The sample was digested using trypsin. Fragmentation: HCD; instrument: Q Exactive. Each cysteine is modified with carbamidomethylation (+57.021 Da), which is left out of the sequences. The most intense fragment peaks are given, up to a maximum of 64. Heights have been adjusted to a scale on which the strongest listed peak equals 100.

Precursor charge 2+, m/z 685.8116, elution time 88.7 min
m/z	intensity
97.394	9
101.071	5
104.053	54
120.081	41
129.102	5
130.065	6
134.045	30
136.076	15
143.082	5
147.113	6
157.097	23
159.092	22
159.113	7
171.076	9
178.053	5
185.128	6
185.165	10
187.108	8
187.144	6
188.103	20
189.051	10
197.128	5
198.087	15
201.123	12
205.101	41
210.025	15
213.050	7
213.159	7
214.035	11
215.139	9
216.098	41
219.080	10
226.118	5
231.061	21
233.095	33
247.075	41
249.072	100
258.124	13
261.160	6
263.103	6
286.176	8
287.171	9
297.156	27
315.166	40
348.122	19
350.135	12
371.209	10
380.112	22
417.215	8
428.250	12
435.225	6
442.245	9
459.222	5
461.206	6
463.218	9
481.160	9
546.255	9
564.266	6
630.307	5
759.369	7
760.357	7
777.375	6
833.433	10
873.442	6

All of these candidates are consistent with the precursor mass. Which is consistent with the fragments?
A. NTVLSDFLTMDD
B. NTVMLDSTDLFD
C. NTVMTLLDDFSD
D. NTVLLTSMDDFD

A, peptide NTVLSDFLTMDD. Match counts for b and y ions: 9 for A, 3 for B, 3 for C and 4 for D.

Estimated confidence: firm, 99%
Peak identities:
immonium M: 104.05
immonium F: 120.08
y_1: 134.05
VL-CO internal: 185.17
LT-CO internal: 187.14
a_2: 188.10
LT-H2O internal: 197.13
b_2-H2O: 198.09
TV internal: 201.12
TM-CO internal: 205.10
VL internal: 213.16
LT internal: 215.14
b_2: 216.10
MD-CO internal: 219.08
y_2-H2O: 231.06
TM internal: 233.10
MD internal: 247.08
y_2: 249.07
FL internal: 261.16
DF internal: 263.10
a_3: 287.17
b_3-H2O: 297.16
b_3: 315.17
TMD internal: 348.12
SDF internal: 350.14
y_3: 380.11
b_4: 428.25
LTMD internal: 461.21
LSDF internal: 463.22
y_4: 481.16
b_6: 630.31
b_7-H2O: 759.37
b_7-NH3: 760.36
b_7: 777.38
b_8-NH3: 873.44